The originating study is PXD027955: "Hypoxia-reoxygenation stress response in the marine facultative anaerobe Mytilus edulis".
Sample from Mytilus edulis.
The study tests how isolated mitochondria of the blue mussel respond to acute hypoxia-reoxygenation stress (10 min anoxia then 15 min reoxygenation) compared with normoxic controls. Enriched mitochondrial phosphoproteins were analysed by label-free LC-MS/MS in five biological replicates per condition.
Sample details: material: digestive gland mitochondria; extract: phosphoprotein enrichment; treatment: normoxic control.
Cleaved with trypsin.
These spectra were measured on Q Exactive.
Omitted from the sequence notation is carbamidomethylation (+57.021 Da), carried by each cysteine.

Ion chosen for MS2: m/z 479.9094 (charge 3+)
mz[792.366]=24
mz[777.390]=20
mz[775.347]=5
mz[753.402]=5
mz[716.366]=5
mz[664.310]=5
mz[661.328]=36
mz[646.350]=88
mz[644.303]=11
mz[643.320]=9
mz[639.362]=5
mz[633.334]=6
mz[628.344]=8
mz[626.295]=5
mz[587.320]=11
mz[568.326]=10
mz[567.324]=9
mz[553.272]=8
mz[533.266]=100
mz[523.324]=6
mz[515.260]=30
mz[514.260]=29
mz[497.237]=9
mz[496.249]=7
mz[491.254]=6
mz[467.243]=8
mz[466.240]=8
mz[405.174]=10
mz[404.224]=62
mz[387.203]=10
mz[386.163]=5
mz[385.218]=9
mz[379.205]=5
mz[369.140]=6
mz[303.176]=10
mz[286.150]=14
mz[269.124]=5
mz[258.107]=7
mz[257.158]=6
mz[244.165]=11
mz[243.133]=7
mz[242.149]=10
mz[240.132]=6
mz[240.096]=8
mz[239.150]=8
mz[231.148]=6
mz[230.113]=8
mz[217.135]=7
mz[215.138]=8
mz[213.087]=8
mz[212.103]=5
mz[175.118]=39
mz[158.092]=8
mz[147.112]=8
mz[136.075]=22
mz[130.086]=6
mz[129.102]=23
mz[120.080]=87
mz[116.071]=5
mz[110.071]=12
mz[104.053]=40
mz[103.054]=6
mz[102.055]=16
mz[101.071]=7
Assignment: KQQEFMLETQR
Estimated confidence: 0.99
Modifications: none
Formula: C61H100N18O20S
Calculated monoisotopic mass: 1436.7082 Da
Precursor error: -1.3 ppm
Share of listed intensity explained: 76%
Cleavages seen: 9 of 10
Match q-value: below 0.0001
Precursor neutral mass: 1436.706 Da
Fragment ions: imm Q (101.071) | imm E (102.055) | imm M (104.053) | b2-H2O++ (120.080) | y1-NH3+ (158.092) | y1+ (175.118) | int. TQ-H2O (212.103) | int. LE-CO (215.138) | int. TQ (230.113) | b2-H2O+ (239.150) | int. QE-H2O (240.096) | b2-NH3+ (240.132) | int. LE (243.133) | b2+ (257.158) | int. QE (258.107) | y2-NH3+ (286.150) | y2+ (303.176) | b3+ (385.218) | int. QQE (386.163) | y3+ (404.224) | int. QEF (405.174) | b4-H2O+ (496.249) | b4-NH3+ (497.237) | b4+ (514.260) | y4-H2O+ (515.260) | y4+ (533.266) | y5-H2O+ (628.344) | a5+ (633.334) | b5-H2O+ (643.320) | b5-NH3+ (644.303) | y5+ (646.350) | b5+ (661.328) | b6-NH3+ (775.347) | y6+ (777.390) | b6+ (792.366)